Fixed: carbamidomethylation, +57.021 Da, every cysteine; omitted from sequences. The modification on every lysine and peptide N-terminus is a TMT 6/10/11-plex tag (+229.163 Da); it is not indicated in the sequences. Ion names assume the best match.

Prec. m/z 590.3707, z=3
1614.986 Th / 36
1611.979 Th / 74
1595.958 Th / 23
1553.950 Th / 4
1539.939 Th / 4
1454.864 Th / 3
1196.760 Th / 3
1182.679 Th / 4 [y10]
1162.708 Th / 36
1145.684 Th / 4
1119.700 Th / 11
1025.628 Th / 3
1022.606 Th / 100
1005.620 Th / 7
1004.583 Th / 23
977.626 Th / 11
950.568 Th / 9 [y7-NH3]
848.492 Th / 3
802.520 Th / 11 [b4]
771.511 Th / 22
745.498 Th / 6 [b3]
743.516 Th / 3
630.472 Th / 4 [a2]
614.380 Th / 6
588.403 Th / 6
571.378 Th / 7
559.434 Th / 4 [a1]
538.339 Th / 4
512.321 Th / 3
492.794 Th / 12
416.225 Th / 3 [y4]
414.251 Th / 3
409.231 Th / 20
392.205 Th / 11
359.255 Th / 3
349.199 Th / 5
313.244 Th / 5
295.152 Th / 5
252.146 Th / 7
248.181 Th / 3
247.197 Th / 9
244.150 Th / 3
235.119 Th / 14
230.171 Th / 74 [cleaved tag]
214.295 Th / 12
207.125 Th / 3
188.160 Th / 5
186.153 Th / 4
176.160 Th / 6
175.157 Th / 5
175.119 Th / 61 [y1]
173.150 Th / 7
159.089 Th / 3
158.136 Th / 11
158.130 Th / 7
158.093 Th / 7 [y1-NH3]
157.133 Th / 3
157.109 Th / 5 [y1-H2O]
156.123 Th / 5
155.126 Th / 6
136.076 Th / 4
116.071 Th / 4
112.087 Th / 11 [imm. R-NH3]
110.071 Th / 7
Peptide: KASGPPKGPSR, 90%
PTMs: only the fixed ones
Theoretical neutral mass: 1768.0928 Da
Share of listed intensity explained: 25%
Bonds covered: 5 of 10
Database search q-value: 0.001
Taxon: Homo sapiens
Observed mass: 1768.090 Da
Order not fixed by the main ion series: A2-S3, P5-K7, G8-S10

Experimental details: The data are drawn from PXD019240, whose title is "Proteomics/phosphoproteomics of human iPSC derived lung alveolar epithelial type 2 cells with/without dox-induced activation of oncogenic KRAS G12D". Derived from Homo sapiens. Tryptic digestion, TMT 10-plex labelling of eight samples, pooling, basic reversed-phase HPLC into 12 fractions; each fraction analysed directly for proteome and after phosphopeptide enrichment; HCD on Q Exactive HF-X; MaxQuant/Andromeda peak lists. Recorded for this sample: strain: iPSC line with NKX2-1 GFP and SFTPC tdTomato reporters; material: iPSC-derived alveolar epithelial type 2 cells; genotype: doxycycline-inducible KRAS G12D in AAVS1; extract: phosphopeptide enrichment; tmt mix: doxycycline vs vehicle. The digestion used trypsin. Acquisition was done on Q Exactive HF-X. Multiply charged fragments may be listed at their singly charged m/z, since the data were charge-deconvoluted.